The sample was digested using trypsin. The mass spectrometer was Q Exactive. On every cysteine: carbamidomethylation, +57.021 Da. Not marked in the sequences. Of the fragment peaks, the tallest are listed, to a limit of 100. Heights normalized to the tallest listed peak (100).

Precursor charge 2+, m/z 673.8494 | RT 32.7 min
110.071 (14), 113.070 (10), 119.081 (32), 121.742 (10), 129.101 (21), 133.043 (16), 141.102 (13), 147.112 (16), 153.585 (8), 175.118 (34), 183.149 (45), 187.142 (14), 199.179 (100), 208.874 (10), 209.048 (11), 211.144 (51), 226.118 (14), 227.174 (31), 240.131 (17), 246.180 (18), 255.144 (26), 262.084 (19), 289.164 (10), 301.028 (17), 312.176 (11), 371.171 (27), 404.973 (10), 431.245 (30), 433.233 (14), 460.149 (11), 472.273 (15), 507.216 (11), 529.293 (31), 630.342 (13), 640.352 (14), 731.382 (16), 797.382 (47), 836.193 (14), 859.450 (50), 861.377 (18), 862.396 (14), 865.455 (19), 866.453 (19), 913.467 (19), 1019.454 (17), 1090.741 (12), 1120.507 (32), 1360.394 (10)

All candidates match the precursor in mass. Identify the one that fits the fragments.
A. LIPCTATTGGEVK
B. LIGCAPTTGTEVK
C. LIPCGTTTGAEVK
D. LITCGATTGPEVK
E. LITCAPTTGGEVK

Candidate D. Match counts for b and y ions: 3 for A, 3 for B, 3 for C, 8 for D and 4 for E.

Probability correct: 99%
Peak labels: 199.179 (a(2)) | 859.450 (y(9)) | 227.174 (b(2)) | 529.293 (y(5)) | 129.101 (y(1)-H2O) | 246.180 (y(2)) | 731.382 (y(7)) | 133.043 (Imm-C(cam)) | 147.112 (y(1)) | 472.273 (y(4)) | 630.342 (y(6))